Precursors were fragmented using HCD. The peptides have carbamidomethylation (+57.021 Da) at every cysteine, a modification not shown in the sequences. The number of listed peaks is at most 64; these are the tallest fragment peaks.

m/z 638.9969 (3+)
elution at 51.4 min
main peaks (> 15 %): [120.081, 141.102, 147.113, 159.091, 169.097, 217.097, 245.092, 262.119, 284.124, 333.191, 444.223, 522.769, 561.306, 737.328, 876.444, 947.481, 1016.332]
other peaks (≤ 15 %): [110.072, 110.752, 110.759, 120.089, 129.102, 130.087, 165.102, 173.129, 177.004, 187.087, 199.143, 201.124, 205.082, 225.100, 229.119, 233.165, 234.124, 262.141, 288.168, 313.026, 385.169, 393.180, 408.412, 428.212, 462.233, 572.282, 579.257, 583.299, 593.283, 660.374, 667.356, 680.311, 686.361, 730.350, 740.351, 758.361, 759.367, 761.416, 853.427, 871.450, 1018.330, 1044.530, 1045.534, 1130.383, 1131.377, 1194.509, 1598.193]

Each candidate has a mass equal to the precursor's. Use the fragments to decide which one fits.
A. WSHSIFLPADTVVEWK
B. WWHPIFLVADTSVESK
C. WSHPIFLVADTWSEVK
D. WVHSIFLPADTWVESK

It is A, WSHSIFLPADTVVEWK. b and y ions that find a matching peak: 12 for A, 1 for B, 1 for C and 1 for D.

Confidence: 0.99
Labelled peaks: 120.081 (imm. F); 333.191 (y(2)); 159.091 (imm. W); 284.124 (internal-PAD); 876.444 (y(7)); 947.481 (y(8)); 561.306 (y(4)); 522.769 (y(9)++); 141.102 (internal-PA-CO); 169.097 (internal-PA); 444.223 (y(3)-H2O); 147.113 (y(1)); 871.450 (b(7)); 129.102 (y(1)-H2O); 593.283 (b(5)-H2O); 130.087 (y(1)-NH3); 110.072 (imm. H); 1045.534 (y(9) 13C); 853.427 (b(7)-H2O); 462.233 (y(3)); 660.374 (y(5)); 758.361 (b(6)); 1044.530 (y(9)); 761.416 (y(6)); 740.351 (b(6)-H2O); 173.129 (internal-SI-CO); 229.119 (internal-VE); 385.169 (internal-PADT); 225.100 (internal-SH); 201.124 (internal-SI); 199.143 (internal-VV)